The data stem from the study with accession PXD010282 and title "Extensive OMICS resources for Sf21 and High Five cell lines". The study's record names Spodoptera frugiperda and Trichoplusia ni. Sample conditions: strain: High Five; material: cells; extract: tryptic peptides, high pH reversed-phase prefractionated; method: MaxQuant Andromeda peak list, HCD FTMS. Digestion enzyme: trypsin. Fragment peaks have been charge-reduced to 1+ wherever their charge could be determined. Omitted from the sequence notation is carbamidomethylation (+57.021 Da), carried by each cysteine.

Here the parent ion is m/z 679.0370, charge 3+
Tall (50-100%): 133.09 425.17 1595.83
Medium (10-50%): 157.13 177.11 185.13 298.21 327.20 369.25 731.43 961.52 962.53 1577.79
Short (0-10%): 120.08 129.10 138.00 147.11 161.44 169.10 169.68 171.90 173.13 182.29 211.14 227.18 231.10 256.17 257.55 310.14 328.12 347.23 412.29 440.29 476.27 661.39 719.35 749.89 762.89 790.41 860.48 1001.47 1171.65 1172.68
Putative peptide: ALLAAPPDDPLTEAALESLK
How sure: firm, 99%
Molecular formula: C91H151N21O31
Precursor error: +0.3 ppm
Backbone bonds with an ion: 12 of 19
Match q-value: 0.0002
Protein: Golgi-specific brefeldin A-resistance guanine nucleotide exchange factor 1 (LOC113503891, A0A7E5WNB1)
Residues: 1576-1595
Order not shown by the fragments: A1-L2, P7-D9, L11-T12, A14-L16, S18-L19
Explained peaks:
y1	147.11
y3	347.23
y4	476.27
y7	731.43
y8	860.48
y11	1171.65
y14++	749.89
y15	1595.83
b2	185.13
b3	298.21
b4	369.25
b5	440.29
b10	961.52
y1-H2O	129.10
y15-H2O	1577.79
a2	157.13
int AP	169.10
int PL	211.14
int LL	227.18
int TE	231.10
int LAA	256.17
int PPD	310.14
int PDD	328.12
int PPDD	425.17